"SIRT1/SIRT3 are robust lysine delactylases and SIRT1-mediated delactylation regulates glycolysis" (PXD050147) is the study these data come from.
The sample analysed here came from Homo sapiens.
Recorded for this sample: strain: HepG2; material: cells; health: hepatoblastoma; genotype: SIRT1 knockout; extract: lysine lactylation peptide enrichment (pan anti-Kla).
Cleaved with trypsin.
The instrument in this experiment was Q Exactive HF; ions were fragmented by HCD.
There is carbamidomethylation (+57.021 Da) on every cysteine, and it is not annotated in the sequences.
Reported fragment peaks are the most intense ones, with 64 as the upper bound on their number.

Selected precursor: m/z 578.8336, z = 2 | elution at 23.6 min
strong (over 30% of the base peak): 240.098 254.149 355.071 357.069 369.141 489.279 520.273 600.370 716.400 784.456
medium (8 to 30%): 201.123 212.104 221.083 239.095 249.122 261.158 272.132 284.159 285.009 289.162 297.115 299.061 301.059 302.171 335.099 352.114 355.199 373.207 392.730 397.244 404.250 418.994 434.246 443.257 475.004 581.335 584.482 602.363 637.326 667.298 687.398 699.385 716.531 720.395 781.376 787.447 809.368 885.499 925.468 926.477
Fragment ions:
404.250	y3+ +K(+72.02)GK
600.370	y5+ +PV
687.398	y6+ +S
784.456	y7+ +P
392.730	y7++
885.499	y8+ +T
443.257	y8++
373.207	b4+
434.246	y8-H2O++
254.149	b3-H2O+
355.199	b4-H2O+
284.159	internal SPV
302.171	internal TVT
397.244	internal PVK(+72.02)
Candidate peptides:
1. ATVTPSPVK(+72.02)GK [fair]
2. ATVTPSPVKGK(+72.02) [speculative]
Too few site-determining ions to place the modification firmly.
Measured neutral mass: 1155.653 Da